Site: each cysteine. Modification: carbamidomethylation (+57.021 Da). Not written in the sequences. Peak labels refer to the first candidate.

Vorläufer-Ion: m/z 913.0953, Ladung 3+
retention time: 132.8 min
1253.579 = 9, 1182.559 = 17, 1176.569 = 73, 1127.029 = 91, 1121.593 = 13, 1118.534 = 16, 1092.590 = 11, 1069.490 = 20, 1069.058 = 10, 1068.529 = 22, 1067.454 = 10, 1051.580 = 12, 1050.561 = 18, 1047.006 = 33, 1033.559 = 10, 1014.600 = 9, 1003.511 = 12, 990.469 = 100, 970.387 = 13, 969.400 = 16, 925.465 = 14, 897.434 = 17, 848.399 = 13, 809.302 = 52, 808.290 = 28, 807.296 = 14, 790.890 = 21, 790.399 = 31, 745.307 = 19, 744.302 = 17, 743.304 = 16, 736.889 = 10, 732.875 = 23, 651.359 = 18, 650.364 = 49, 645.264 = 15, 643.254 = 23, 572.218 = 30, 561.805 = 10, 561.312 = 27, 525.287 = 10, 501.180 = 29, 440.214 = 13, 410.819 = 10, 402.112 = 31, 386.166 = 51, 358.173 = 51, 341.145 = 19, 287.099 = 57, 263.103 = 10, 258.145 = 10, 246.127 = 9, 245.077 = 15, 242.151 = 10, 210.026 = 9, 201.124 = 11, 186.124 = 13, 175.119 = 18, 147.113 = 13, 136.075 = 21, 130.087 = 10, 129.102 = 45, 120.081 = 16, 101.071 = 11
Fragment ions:
mz,ion
175.12,y1
650.36,y5
1121.59,y9
561.31,y9++
732.88,y12++
790.40,y13++
897.43,y15++
990.47,y17++
1047.01,y18++
1127.03,y19++
1176.57,y20++
287.10,b3
386.17,b4
645.26,b6
1118.53,y19-NH3++
358.17,a4
201.12,internal SL
245.08,internal DE
263.10,internal DF
120.08,imm(F)
Candidate: GDNVVCIGEVDDEVDRSLDFTNIR, 0.90
Modified residues: only the fixed ones; Mass error: -0.7 ppm; Intensity explained: 49%; Bond coverage: 11 of 23; Order not fixed by the main ion series: G1-N3, G8-E9, V10-D11, E13-D15, R16-D19, F20-I23

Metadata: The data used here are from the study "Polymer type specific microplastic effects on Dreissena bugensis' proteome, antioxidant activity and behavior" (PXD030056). The sample under study is from Dreissena rostriformis bugensis. Sample details: material: digestive gland. Proteins were subjected to digestion with trypsin. Instrument for these spectra: Q Exactive HF-X.